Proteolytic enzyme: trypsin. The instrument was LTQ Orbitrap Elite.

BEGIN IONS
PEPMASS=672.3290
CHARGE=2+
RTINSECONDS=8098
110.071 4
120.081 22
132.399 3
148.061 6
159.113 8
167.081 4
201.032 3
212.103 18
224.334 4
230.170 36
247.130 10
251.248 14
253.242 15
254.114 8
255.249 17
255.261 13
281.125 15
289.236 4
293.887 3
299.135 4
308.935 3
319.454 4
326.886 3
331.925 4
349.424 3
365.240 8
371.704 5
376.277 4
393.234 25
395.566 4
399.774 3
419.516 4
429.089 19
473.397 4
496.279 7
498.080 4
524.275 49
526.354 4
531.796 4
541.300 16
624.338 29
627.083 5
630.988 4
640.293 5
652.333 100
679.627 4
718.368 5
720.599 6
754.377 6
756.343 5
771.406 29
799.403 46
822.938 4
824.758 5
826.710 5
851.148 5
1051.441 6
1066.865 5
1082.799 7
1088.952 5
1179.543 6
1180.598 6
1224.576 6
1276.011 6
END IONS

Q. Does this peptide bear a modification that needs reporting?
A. Yes, the peptide carries a TMT 6/10/11-plex tag on the N-terminus.

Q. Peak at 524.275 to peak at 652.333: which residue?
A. The interval measures 128.058 and matches glutamine (Q), residue mass 128.059.

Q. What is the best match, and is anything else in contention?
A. [+229.1629]-YMQFPNSVE
Conf.: 0.99

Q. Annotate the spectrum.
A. F immonium (120.081); y1 (148.061); internal PN (212.103); cleaved tag (230.170); y2 (247.130); internal PNS-H2O (281.125); internal PNS (299.135); a1 (365.240); b1 (393.234); a2 (496.279); b2 (524.275); a3 (624.338); b3 (652.333); a4 (771.406); b4 (799.403)

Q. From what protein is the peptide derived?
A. 15-hydroxyprostaglandin dehydrogenase [NAD(+)] (A0A3Q2EKM4), residues 250 to 258.